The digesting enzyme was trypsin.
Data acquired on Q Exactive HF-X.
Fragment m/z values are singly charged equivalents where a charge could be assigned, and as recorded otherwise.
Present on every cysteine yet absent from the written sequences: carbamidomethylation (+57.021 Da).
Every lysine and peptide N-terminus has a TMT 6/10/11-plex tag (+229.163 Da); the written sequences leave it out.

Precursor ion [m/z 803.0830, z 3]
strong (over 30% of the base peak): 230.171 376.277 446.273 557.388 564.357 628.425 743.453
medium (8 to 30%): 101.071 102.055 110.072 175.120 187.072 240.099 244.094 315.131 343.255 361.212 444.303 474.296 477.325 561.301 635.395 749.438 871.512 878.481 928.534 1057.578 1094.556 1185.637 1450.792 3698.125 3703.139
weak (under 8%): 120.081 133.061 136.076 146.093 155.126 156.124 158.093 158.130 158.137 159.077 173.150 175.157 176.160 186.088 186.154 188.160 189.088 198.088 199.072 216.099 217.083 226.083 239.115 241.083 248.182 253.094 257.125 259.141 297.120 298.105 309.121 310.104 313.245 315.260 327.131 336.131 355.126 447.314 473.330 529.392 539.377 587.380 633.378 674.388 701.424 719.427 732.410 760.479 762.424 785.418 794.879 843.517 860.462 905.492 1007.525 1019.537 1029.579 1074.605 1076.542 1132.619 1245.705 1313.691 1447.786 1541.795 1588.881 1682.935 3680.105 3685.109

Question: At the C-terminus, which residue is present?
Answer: Residue: lysine (K).

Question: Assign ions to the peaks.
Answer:
mz,ion
376.277,y1 +K
477.325,y2 +T
564.357,y3 +S
635.395,y4 +A
749.438,y5 +N
878.481,y6 +E
1007.525,y7 +E
1094.556,y8 +S
343.255,b1 +I
444.303,b2 +T
557.388,b3 +I
628.425,b4 +A
743.453,b5 +D
871.512,b6 +Q
928.534,b7 +G
1057.578,b8 +E
1185.637,b9 +Q
1313.691,b10 +Q
732.410,y5-NH3
1076.542,y8-H2O
539.377,b3-H2O
315.260,a1
529.392,a3
843.517,a6
1029.579,a8
158.093,QG-CO internal
159.077,AS internal
186.088,QG internal
187.072,AD internal
189.088,ST internal
198.088,QS-H2O internal
199.072,SE-H2O internal
216.099,QS internal
217.083,SE internal
244.094,DQ internal
257.125,QQ internal
315.131,ADQ internal
101.071,imm. Q
102.055,imm. E
230.171,tag ion

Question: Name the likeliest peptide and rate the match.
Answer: ITIADQGEQQSEENASTK (almost certain)

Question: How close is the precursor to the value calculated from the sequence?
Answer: Calculated m/z 803.0833 implies an error of -0.3 ppm.

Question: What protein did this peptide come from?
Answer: DNA-directed RNA polymerase II subunit GRINL1A (POLR2M, P0CAP2), residues 199 to 216.

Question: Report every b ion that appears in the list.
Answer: b1, b2, b3, b4, b5, b6, b7, b8, b9 and b10.

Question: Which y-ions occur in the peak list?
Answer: y1, y2, y3, y4, y5, y6, y7 and y8.